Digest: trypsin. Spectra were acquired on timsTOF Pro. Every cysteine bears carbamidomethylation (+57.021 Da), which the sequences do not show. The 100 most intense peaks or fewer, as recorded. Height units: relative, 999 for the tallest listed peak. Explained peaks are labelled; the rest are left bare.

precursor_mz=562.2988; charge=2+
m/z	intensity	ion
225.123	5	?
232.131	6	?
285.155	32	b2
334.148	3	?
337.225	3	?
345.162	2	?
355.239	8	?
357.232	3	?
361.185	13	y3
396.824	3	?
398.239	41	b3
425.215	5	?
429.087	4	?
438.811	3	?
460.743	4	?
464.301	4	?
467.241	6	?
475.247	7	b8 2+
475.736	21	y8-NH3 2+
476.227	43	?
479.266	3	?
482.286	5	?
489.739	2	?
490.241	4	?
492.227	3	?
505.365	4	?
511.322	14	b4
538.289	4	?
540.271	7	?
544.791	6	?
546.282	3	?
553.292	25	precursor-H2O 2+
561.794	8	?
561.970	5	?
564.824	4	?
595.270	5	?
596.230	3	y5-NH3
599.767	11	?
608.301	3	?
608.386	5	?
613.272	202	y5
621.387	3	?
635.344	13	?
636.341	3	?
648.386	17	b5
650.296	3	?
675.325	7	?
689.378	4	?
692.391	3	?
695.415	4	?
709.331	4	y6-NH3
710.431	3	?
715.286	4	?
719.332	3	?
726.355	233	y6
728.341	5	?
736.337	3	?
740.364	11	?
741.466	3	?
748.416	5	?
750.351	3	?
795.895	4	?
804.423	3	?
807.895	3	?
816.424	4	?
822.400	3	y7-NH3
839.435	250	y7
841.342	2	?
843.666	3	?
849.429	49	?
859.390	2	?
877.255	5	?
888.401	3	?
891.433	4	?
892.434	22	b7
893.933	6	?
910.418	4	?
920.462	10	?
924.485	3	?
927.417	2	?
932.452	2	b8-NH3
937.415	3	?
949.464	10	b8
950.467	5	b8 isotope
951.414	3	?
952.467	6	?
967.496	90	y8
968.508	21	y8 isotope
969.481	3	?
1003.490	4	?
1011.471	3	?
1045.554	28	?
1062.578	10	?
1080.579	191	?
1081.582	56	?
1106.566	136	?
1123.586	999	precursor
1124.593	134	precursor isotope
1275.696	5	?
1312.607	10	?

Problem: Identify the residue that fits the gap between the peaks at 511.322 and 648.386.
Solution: The gap equals 137.064 and corresponds to histidine (H), which has a residue mass of 137.059.

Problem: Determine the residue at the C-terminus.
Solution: The residue is arginine (R).

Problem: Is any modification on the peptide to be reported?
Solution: Yes. What should be reported: carbamylation on the N-terminus.

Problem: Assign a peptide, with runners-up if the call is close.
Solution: (+43.01)-LQLLHDEGR (prob. 90%)

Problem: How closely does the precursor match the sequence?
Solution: Theoretical m/z 562.2964; mass error +4.3 ppm.